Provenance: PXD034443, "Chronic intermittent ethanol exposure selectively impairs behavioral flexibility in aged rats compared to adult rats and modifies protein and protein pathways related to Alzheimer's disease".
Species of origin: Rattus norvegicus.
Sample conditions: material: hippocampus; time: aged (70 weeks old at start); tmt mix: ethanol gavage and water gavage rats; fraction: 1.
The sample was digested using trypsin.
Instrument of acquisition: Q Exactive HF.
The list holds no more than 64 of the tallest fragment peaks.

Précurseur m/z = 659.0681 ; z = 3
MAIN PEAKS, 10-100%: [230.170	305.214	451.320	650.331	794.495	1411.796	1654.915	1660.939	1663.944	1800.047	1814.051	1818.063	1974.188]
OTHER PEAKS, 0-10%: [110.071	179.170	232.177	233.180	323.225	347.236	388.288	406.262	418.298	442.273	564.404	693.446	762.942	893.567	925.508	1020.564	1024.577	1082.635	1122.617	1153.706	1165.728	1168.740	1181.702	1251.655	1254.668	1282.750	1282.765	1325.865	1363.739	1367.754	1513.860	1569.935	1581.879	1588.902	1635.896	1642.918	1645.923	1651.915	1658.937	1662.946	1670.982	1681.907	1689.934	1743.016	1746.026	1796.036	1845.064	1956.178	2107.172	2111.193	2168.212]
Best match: [TMTpro]-TEDK[TMTpro]VTELK[TMTpro] (confidence 0.90)
Formula: C69[13C]21H154N14[15N]6O27
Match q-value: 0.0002
Precursor neutral mass: 1974.182 Da
Order not fixed by the main ion series: E2-D3
Peaks accounted for: 305.21: cleaved tag | 406.26: b1 | 451.32: y1 | 564.40: y2 | 650.33: b3 | 693.45: y3 | 762.94: b8 2+ | 794.50: y4 | 893.57: y5 | 1082.64: b4 | 1153.71: a5 | 1181.70: b5 | 1282.75: b6 | 1325.87: y6 | 1411.80: b7 | 1569.94: y8